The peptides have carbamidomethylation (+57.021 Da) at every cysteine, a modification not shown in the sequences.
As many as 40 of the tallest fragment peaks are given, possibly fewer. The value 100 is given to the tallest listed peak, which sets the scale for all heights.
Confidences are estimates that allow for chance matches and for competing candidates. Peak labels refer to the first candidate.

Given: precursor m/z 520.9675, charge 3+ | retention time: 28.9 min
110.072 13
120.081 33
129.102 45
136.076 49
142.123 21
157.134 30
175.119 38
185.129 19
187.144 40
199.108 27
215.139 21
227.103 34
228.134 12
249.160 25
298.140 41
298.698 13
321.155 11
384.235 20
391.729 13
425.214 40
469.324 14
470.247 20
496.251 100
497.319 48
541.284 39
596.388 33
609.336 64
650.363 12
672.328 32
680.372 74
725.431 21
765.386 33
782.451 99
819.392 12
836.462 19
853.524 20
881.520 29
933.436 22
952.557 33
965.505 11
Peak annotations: 175.119: y1, 425.214: y3, 496.251: y4, 609.336: y5, 680.372: y6, 836.462: y8, 965.505: y9, 384.235: b3, 497.319: b4, 596.388: b5, 298.698: b5^2, 725.431: b6, 782.451: b7, 391.729: b7^2, 881.520: b8, 952.557: b9, 321.155: y2-NH3, 120.081: b2-NH3^2, 469.324: a4, 853.524: a8, 157.134: internal AL-CO, 185.129: internal AL, 228.134: internal VQ, 136.076: imm. Y
Sequence: RVQLVEGVALASYR [99%]
Elemental formula: C69H117N21O20; Theoretical neutral mass: 1559.8784 Da; Precursor mass error: +1.5 ppm; Share of listed intensity explained: 66%; Bond coverage: 10 of 13; From protein: Elongation factor Ts (tsf, B6EK56); Position in protein: 134-147; Taxon: Aliivibrio salmonicida; Measured neutral mass: 1559.881 Da
Apparently also in the isolation window: ITPEAINFMATHGR (3+), giving 215.139: b2, 470.247: y4, 541.284: y5, 672.328: y6, 819.392: y7, 933.436: y8

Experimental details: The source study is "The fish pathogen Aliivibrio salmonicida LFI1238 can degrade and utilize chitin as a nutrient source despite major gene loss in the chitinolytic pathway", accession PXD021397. The sample was prepared from Aliivibrio salmonicida LFI1238. Experimental condition: strain: LFI1238; medium: minimal medium with 1% beta-chitin as sole carbon source; time: mid-exponential phase. Digestion protease: trypsin. Peptides were fragmented with HCD and the spectra were recorded on Q Exactive.